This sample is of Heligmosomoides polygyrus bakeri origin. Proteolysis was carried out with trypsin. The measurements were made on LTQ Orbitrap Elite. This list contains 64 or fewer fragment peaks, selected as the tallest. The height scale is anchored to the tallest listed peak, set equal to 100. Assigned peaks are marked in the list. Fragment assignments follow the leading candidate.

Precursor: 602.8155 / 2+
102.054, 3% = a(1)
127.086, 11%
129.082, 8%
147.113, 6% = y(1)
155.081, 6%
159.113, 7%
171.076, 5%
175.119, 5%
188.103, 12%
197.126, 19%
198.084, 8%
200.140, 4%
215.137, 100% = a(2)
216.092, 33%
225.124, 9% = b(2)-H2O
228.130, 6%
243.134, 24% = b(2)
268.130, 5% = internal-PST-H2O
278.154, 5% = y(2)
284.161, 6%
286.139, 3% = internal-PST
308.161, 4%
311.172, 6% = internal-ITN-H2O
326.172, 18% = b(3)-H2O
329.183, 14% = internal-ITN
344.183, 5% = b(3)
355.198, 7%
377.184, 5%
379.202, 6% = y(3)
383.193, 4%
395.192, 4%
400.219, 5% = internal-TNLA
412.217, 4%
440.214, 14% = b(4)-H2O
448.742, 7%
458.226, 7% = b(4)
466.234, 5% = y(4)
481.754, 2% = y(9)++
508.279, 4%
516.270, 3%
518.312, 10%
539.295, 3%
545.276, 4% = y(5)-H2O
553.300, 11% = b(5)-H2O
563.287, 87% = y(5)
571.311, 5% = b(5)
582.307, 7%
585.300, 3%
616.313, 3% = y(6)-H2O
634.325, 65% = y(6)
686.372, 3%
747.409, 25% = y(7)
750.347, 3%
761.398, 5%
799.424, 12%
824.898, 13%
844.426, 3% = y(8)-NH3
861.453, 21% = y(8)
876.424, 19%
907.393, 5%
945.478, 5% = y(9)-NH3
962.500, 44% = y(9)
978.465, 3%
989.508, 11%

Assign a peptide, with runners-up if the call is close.
- EITNLAPSTMK (confident, 99%)

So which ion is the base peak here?
m/z: 215.137 | Ion: a(2) | Description: the first 2 residues (EI), charge 1+, minus CO

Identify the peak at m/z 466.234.
m/z 466.234 is due to y(4), that is, the last 4 residues (STMK), charge 1+.

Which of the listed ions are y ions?
y1, y2, y3, y4, y5, y6, y7, y8 and y9.